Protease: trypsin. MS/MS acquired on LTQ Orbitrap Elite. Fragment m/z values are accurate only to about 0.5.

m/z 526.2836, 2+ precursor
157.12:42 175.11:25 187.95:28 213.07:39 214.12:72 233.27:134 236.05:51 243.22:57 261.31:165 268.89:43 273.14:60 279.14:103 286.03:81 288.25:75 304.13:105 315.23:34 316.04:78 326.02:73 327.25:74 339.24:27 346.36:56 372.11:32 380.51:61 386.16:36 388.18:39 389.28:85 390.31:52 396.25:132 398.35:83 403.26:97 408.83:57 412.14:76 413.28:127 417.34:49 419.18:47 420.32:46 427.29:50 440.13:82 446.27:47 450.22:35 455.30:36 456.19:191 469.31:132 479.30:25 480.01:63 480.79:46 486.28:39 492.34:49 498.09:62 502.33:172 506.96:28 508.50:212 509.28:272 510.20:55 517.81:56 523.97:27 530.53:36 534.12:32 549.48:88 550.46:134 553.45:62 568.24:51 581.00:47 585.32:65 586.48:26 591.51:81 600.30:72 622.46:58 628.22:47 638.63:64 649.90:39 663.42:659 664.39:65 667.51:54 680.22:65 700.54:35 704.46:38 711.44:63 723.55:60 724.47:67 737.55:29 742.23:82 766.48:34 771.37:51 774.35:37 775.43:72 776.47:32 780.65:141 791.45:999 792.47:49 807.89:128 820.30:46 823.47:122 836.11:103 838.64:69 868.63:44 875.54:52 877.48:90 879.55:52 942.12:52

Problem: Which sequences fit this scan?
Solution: LFQLM[Oxidation]VER
Match confidence: 0.99

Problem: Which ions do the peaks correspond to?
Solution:
175.11  y1
304.13  y2
403.26  y3
663.42  y5
791.45  y6
396.25  y6 2+
261.31  b2
389.28  b3
502.33  b4
877.48  b7
157.12  y1-H2O
243.22  b2-H2O
233.27  a2
664.39  y5 13C
792.47  y6 13C

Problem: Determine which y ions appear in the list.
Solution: y1, y2, y3, y5 and y6.